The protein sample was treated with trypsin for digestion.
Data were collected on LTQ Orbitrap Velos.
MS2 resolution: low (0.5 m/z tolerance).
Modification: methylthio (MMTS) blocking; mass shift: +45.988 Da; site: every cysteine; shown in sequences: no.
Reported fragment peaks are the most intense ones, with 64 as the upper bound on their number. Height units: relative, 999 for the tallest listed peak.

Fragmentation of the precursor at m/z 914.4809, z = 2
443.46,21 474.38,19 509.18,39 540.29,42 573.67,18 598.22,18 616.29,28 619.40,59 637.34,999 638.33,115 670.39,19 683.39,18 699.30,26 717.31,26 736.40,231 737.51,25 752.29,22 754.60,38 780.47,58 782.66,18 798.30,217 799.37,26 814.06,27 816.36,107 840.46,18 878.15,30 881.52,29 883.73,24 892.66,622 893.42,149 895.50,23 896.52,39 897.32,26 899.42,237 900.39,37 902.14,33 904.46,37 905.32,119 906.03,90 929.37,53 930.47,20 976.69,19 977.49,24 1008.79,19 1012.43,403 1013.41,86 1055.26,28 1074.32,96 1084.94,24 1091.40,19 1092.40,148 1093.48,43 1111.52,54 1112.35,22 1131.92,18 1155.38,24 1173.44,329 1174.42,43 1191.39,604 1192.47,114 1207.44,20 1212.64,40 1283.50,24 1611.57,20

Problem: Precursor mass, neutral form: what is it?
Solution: 1826.947 Da, calculated as (m/z − 1.00728) × 2.

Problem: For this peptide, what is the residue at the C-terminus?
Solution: Lysine, symbol K.

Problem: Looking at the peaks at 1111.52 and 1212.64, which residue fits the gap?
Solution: The distance between the peaks is 101.12, which fits the residue mass of threonine (T), 101.05.

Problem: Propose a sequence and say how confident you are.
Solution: DATGAEATVIYVPPPGAAK, probability 0.99

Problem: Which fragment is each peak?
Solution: y_6 540.29, b_7-H2O 598.22, b_7 616.29, y_7 637.34, y_7 iso1 638.33, b_8-H2O 699.30, b_8 717.31, y_8 736.40, y_8 iso1 737.51, b_9-H2O 798.30, b_9-H2O iso1 799.37, b_9 816.36, y_9 899.42, y_9 iso1 900.39, p-H2O 2+ 905.32, b_10 929.37, b_10 iso1 930.47, y_10 1012.43, y_10 iso1 1013.41, b_11-H2O 1074.32, b_11 1092.40, b_11 iso1 1093.48, y_11 1111.52, y_11 iso1 1112.35, b_12-H2O 1173.44, b_12-H2O iso1 1174.42, b_12 1191.39, b_12 iso1 1192.47, y_12 1212.64

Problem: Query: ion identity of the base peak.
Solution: Peak at m/z 637.34, assigned y_7: the last 7 residues (PPPGAAK), charge 1+.

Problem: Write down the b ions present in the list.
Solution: b7, b8, b9, b10, b11 and b12.

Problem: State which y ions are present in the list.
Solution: y6, y7, y8, y9, y10, y11 and y12.

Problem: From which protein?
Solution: Succinate--CoA ligase [ADP/GDP-forming] subunit alpha, mitochondrial (BEMITA_LOCUS2425, A0A9P0F0A6), residues 91 to 109; number of other genes with the same peptide: 1.